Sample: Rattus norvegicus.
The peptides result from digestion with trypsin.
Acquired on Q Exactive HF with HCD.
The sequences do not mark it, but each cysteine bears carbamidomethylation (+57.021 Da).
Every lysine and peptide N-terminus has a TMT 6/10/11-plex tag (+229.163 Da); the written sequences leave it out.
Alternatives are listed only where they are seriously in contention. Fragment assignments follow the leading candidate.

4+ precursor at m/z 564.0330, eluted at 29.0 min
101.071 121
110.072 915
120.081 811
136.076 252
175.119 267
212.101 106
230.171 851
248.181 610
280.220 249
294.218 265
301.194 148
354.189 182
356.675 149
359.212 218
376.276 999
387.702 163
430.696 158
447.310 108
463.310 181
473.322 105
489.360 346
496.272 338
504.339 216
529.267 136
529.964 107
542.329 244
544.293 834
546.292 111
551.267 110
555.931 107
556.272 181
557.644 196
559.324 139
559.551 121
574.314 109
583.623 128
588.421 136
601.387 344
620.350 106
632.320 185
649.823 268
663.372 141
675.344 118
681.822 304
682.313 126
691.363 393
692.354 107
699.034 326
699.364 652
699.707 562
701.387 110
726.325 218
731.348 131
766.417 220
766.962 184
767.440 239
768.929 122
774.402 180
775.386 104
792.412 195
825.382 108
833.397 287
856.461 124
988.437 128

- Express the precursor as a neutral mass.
  A neutral mass of 2252.103 Da follows from (m/z − 1.00728) × 4.

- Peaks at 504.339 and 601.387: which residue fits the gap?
  A difference of 97.048 is observed; it matches proline (P), residue mass 97.053.

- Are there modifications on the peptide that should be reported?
  Yes, specifically oxidation on M13.

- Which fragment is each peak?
  y1 (376.276), Imm-H (110.072), tag ion (230.171), b3 (544.293), Imm-F (120.081), b4 (691.363), y3 (601.387), y10^2 (681.822), y10-CH4SO^2 (649.823), b1 (359.212), y2 (504.339), b5 (792.412), b5-H2O (774.402), y3^2 (301.194), y7^2 (529.267), y11^2 (731.348), Imm-Q (101.071), b5-NH3 (775.386)

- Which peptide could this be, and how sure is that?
  EANFTVSSMHGDM[Oxidation]PQK
P(correct): 0.90
Lower-ranked matches: EANFTVSSM[Oxidation]HGDMPQK, probability 0.05

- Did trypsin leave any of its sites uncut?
  Count: 0.

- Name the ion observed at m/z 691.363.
  Ion b4 is the peak at m/z 691.363: the first 4 residues (EANF), charge 1+.